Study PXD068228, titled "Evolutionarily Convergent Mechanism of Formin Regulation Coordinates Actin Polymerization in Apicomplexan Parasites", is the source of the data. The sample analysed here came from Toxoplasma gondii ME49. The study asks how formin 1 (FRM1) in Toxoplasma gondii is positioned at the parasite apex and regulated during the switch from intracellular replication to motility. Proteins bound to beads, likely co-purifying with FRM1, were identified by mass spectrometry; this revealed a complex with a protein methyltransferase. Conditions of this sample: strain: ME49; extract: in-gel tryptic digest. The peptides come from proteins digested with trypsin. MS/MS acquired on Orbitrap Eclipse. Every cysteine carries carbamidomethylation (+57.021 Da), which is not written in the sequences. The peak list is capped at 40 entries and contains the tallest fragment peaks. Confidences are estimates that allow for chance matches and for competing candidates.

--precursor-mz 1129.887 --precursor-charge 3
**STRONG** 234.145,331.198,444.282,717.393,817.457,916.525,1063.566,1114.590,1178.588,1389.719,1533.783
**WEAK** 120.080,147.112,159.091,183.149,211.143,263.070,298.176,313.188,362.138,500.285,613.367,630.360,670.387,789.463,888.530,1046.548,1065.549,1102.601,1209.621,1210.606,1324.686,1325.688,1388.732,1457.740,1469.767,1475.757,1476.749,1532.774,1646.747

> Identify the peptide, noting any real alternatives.
  IRETLGFVM[Oxidation]DPLSGPLSSM[Oxidation]DYESLSWIPSK (99%)

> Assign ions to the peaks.
m/z 120.08: immonium F
m/z 147.11: y1+
m/z 159.09: immonium W
m/z 183.15: internal PL-CO
m/z 211.14: internal PL
m/z 234.15: y2+
m/z 263.07: internal M[Oxidation]D
m/z 298.18: internal PLS
m/z 313.19: y3-H2O+
m/z 331.20: y3+
m/z 362.14: internal VM[Oxidation]D
m/z 444.28: y4+
m/z 500.29: b4+
m/z 613.37: b5+
m/z 630.36: y5+
m/z 670.39: b6+
m/z 717.39: y6+
m/z 789.46: a7+
m/z 817.46: b7+
m/z 888.53: a8+
m/z 916.53: b8+
m/z 1046.55: y9+
m/z 1063.57: b9+
m/z 1114.59: b10-CH4SO+
m/z 1178.59: b10+
m/z 1209.62: y10+
m/z 1388.73: b12+
m/z 1457.74: b13-H2O+
m/z 1475.76: b13+
m/z 1476.75: b13+ M+1
m/z 1532.77: b14+
m/z 1533.78: b14+ M+1

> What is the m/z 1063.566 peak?
Peak at m/z 1063.566, assigned b9+: the first 9 residues (IRETLGFVM), charge 1+.

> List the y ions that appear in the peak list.
y1, y2, y3, y4, y5, y6, y9 and y10.

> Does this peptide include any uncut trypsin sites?
1 altogether: after R2.